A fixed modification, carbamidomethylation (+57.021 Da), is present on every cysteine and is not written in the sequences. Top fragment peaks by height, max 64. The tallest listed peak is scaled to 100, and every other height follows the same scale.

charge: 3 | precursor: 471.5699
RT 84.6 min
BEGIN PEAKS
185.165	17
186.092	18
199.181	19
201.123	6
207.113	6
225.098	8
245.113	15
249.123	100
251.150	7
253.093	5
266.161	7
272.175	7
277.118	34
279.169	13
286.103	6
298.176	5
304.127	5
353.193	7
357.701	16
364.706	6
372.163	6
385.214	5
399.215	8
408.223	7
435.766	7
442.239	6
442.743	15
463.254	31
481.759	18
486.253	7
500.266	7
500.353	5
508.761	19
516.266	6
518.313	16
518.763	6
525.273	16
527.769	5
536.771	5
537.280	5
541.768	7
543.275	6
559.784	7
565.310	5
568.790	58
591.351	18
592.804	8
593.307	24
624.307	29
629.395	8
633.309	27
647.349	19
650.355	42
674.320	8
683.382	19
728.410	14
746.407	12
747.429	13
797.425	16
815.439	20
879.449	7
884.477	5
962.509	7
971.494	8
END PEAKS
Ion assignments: 201.123 int(SL) | 225.098 int(SH) | 249.123 a2 | 266.161 int(HK) | 277.118 b2 | 279.169 y2 | 298.176 int(PSL) | 353.193 int(SHK) | 364.706 y6 2+ | 372.163 int(FSH) | 399.215 y7-H2O 2+ | 408.223 y7 2+ | 463.254 y4 | 481.759 y8 2+ | 516.266 y9-H2O 2+ | 525.273 y9 2+ | 559.784 y10-H2O 2+ | 568.790 y10 2+ | 591.351 y5 | 624.307 b11 2+ | 633.309 y11 2+ | 728.410 y6 | 797.425 y7-H2O | 815.439 y7 | 962.509 y8
Interpretation: FESSFSHKPSLF
Confidence: almost certain
Modifications: none
Taxon: Homo sapiens
Residues whose order the peaks leave open: P9-S10

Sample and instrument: Sampled organism(s): Homo sapiens. The sample: run type: fraction series; material: cell lysate tryptic digest; method: 2D SCX-RP UHPLC-MS/MS, long gradients; fraction: SCX 100 mM salt step. Ion dissociation was performed by HCD.